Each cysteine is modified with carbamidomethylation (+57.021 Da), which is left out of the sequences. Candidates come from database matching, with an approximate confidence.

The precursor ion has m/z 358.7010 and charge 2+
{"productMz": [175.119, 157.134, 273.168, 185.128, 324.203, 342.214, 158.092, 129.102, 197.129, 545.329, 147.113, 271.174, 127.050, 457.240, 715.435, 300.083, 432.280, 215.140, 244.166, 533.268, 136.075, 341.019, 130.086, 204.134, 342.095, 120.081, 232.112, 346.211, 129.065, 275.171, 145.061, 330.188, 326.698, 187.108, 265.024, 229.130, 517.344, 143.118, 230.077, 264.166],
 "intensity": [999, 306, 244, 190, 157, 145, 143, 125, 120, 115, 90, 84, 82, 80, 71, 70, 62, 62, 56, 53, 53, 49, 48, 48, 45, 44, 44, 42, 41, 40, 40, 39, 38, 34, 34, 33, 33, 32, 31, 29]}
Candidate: ELQAAGK
Estimated confidence: probable, 90%
Alternative assignments: nothing close
Formula: C30H53N9O11 | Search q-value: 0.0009 | Stretches of unproven order: E1-Q3
Identified fragments:
- y1-H2O, 129.102
- y1-NH3, 130.086
- y1, 147.113
- y2-NH3, 187.108
- y2, 204.134
- a2, 215.140
- y3, 275.171
- y4, 346.211
- y5-NH3, 457.240

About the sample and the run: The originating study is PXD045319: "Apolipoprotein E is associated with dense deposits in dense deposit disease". Sampled organism(s): Homo sapiens. Recorded for this sample: material: laser-microdissected glomeruli (FFPE kidney biopsy). Peptides were produced with trypsin as the protease.